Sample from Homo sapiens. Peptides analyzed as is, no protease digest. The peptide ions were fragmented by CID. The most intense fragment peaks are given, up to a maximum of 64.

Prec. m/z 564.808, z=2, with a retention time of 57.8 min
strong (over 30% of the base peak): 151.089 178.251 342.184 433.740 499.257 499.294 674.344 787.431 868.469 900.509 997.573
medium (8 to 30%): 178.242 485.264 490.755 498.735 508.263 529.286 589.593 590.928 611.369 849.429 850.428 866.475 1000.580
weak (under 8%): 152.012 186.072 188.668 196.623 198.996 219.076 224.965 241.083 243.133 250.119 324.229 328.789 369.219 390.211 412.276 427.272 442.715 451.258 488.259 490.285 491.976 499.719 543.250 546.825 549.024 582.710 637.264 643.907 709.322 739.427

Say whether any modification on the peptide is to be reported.
No modifications to list.

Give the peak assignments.
243.133 y2-H2O, 324.229 int. PLL, 342.184 b3, 490.285 y8-H2O++, 499.257 b8++, 543.250 int. RQEE, 611.369 b5, 674.344 y5, 739.427 b6, 787.431 y6, 868.469 b7, 900.509 y7, 997.573 y8

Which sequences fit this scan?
{"MPLLRQEEL": 0.99}

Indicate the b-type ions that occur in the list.
b3, b5, b6, b7 and b8.

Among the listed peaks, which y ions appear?
y5, y6, y7 and y8.